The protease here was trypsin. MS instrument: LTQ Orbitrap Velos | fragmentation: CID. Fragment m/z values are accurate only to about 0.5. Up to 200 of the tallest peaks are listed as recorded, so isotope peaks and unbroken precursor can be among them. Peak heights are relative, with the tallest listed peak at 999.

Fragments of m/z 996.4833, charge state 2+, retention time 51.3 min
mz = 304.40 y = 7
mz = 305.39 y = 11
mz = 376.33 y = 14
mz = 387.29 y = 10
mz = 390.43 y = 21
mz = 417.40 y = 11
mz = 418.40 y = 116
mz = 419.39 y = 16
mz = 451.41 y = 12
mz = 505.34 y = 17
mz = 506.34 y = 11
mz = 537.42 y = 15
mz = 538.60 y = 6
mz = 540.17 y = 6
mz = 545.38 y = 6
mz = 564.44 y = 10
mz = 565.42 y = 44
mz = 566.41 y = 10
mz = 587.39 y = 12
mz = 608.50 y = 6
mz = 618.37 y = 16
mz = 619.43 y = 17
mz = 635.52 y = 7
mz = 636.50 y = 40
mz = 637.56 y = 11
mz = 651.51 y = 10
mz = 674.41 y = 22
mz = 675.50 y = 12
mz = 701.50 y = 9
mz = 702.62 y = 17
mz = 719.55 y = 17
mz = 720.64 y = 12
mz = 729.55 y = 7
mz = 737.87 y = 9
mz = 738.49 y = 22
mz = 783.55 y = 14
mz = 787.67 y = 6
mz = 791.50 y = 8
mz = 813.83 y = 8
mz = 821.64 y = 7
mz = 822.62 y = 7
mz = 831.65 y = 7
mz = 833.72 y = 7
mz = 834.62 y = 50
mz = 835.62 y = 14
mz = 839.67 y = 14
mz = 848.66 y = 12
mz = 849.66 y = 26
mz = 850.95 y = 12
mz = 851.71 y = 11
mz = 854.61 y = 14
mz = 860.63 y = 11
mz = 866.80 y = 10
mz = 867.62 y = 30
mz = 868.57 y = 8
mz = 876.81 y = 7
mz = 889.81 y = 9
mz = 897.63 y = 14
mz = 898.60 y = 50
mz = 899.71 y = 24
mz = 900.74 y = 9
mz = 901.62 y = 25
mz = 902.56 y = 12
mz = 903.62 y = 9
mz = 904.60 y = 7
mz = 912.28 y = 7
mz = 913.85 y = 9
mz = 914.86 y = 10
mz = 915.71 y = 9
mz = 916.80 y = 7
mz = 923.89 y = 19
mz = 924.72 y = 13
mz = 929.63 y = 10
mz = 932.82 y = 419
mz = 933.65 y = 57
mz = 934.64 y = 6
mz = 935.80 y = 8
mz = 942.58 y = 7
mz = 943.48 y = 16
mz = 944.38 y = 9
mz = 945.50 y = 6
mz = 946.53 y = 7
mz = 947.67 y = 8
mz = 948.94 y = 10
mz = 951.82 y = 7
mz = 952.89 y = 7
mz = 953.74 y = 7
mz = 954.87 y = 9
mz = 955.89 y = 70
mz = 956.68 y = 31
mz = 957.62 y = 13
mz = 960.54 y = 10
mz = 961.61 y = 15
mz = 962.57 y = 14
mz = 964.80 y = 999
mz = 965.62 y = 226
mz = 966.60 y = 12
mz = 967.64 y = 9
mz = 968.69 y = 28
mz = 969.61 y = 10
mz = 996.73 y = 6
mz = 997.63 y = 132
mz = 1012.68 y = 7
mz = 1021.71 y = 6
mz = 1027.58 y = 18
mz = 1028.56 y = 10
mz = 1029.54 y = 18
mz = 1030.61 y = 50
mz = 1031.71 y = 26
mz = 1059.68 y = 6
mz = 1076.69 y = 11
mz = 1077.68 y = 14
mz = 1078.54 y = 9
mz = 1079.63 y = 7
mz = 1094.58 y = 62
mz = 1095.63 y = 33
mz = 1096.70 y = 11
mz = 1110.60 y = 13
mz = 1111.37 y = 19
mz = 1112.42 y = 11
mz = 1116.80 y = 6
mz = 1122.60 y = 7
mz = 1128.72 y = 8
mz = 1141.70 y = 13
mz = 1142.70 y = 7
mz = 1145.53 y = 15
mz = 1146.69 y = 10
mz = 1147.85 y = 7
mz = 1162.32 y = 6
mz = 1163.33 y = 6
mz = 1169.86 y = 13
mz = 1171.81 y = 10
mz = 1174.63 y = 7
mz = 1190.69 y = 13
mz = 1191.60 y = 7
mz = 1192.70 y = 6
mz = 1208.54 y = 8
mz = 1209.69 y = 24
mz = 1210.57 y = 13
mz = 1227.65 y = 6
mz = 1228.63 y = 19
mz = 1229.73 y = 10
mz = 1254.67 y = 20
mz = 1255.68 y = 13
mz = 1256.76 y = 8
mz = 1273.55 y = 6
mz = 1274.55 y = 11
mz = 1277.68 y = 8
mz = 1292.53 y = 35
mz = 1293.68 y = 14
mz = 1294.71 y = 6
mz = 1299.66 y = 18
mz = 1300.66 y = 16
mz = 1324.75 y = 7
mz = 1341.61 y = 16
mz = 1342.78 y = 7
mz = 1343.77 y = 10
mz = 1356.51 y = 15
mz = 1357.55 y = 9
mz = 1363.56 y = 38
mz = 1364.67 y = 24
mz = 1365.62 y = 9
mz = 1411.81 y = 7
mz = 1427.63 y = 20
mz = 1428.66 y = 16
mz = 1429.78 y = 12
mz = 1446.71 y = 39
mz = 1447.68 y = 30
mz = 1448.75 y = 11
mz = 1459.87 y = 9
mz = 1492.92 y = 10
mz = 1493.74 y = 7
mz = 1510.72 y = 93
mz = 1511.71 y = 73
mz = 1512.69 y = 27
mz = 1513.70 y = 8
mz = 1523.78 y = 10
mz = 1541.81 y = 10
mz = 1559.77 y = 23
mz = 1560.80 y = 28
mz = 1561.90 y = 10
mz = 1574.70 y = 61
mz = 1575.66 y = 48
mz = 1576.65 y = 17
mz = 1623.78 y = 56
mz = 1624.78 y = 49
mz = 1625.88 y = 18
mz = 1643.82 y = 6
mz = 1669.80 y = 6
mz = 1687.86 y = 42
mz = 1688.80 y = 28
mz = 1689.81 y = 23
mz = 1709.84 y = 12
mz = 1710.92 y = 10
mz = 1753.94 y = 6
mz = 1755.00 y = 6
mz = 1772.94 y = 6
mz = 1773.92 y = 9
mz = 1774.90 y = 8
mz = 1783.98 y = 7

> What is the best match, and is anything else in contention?
(+304.21)-IFAM(+15.99)DENLSSIM(+15.99)ER
Estimated confidence: 99%

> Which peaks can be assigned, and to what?
a1: 390.43
b1: 418.40
b1 M+1: 419.39
b2: 565.42
b2 M+1: 566.41
b3: 636.50
b3 M+1: 637.56
y6: 738.49
y7-NH3: 834.62
y7-NH3 M+1: 835.62
b5: 898.60
b5 M+1: 899.71
y9: 1094.58
y9 M+1: 1095.63
y10: 1209.69
y10 M+1: 1210.57
b8: 1254.67
b8 M+1: 1255.68
y12: 1427.63
y12 M+1: 1428.66
y13: 1574.70
y13 M+1: 1575.66

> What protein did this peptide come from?
Ubiquitin carboxyl-terminal hydrolase 15 (Usp15, Q9R085, Rattus norvegicus), residues 504 to 517.